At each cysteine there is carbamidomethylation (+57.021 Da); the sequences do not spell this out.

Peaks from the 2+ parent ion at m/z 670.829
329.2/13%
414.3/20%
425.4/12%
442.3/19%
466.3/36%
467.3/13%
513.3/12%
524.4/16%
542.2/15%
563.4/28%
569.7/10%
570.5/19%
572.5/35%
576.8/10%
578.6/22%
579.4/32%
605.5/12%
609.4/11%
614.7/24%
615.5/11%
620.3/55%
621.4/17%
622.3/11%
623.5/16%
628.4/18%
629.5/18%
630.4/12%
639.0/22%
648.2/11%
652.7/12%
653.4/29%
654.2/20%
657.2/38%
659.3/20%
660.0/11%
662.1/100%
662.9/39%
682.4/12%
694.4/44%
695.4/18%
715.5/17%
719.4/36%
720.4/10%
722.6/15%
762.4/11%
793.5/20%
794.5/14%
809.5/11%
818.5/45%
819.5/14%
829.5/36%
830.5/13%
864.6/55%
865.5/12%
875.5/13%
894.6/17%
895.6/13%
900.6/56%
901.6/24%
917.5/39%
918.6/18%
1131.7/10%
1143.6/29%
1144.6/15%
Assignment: LADM[Oxidation]TVDLGAYR (0.99)
Elemental formula: C57H93N15O20S
Order taken from the database: L1-M4, G9-R12
Ion assignments: y(4) = 466.3, y(4) M+1 = 467.3, y(5) = 579.4, precursor-H2O 2+ = 662.1, y(6) = 694.4, y(6) M+1 = 695.4, b(7) = 762.4, y(7) = 793.5, b(8) = 875.5, y(8) = 894.6

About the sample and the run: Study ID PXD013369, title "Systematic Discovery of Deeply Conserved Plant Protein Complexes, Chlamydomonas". Species: Chlamydomonas reinhardtii. Recorded for this sample: run type: fraction series; strain: UTEX 2337 (cell wall-less); material: whole cells; extract: nuclear extract (CelLytic PN kit); method: size exclusion fractionation (BioSep-SEC-s4000), Orbitrap Fusion; fraction: 27. Digestion enzyme: trypsin. MS2 resolution: low (0.5 m/z tolerance).